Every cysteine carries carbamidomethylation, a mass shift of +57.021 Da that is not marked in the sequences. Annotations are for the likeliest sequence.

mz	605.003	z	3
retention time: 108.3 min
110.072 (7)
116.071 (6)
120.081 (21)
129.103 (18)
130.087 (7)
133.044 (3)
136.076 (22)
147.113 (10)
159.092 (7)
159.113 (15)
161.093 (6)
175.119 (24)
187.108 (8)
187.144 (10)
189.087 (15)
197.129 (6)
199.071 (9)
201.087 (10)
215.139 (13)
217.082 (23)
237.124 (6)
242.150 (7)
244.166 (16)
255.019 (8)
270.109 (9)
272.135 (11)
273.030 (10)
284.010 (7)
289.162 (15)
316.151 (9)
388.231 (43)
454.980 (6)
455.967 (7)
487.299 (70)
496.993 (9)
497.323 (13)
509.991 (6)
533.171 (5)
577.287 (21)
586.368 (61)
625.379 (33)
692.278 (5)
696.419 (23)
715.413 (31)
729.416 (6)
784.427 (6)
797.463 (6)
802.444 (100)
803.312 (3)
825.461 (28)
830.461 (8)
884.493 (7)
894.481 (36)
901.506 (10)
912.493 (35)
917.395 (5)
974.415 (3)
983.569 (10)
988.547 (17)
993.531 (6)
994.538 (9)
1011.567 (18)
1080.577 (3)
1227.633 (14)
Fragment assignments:
- y1, 175.119
- y2, 289.162
- y3, 388.231
- y4, 487.299
- y5, 586.368
- y6, 715.413
- y7, 802.444
- y8, 901.506
- y9, 988.547
- b4, 497.323
- b5, 625.379
- b6, 696.419
- b7, 825.461
- b8, 912.493
- b9, 1011.567
- b11, 1227.633
- y2-NH3, 272.135
- y7-H2O, 784.427
- y8-NH3, 884.493
- b8-H2O, 894.481
- b9-NH3, 994.538
- b10-H2O, 1080.577
- a7, 797.463
- a9, 983.569
- internal-SV-CO, 159.113
- internal-SV, 187.108
- internal-ES-CO, 189.087
- internal-ES-H2O, 199.071
- internal-AE, 201.087
- internal-ES, 217.082
- internal-QL, 242.150
- internal-ESV, 316.151
Top candidate: VRQLQAESVSEVVVNR
How sure: confident, 99%
Could also be: nothing close
Modifications: none
Calculated monoisotopic mass: 1811.9854 Da
Bonds covered: 12 of 15
Source protein: DNA-directed RNA polymerase, mitochondrial (POLRMT, O00411)
Species: Homo sapiens

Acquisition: Source organism: Homo sapiens. The sample: strain: HEK293T; material: cells; method: Q Exactive, data-dependent MS/MS. Protease used: trypsin. Precursors were fragmented using HCD.